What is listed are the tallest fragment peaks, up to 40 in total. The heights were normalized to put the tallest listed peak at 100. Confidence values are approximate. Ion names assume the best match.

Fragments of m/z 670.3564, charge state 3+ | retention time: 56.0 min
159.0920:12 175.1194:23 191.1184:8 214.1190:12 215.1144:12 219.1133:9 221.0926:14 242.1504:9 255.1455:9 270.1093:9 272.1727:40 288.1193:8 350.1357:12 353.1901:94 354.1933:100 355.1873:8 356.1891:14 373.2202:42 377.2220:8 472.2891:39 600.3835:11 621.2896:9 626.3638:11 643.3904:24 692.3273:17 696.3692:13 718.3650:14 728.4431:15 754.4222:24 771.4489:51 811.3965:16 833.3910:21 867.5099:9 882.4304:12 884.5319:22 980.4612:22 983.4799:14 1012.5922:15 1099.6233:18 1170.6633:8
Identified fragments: 175.1194 = y1 +R, 272.1727 = y2 +P, 373.2202 = y3 +T, 472.2891 = y4 +V, 643.3904 = y5 +K(+43.01), 771.4489 = y6 +Q, 884.5319 = y7 +I, 1012.5922 = y9 +GA, 1099.6233 = y10 +S, 1170.6633 = y11 +A, 221.0926 = b2 +YG, 350.1357 = b3 +E, 621.2896 = b6 +TAV, 692.3273 = b7 +A, 255.1455 = y2-NH3, 626.3638 = y5-NH3, 754.4222 = y6-NH3, 377.2220 = y6-H2O^2, 867.5099 = y7-NH3, 191.1184 = internal AF-CO, 219.1133 = internal AF, 242.1504 = internal IQ, 270.1093 = internal GET-H2O, 288.1193 = internal GET
Call: YGETAVAFASGAIQK(+43.01)VTPR
Confidence in the match: very likely
Calculated monoisotopic mass: 2008.0378 Da | Precursor error: +4.8 ppm | Protein match: OmpA-like domain-containing protein (NITINOP_1105, A0A0S4KRY6) | Residues: 35-53 | Order not fixed by the main ion series: Y1-G2, T4-V6, G11-A12

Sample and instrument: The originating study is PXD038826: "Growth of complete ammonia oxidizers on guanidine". The sample material stems from Candidatus Nitrospira inopinata. Protein cleavage by trypsin. Run on Q Exactive HF, fragmented with HCD.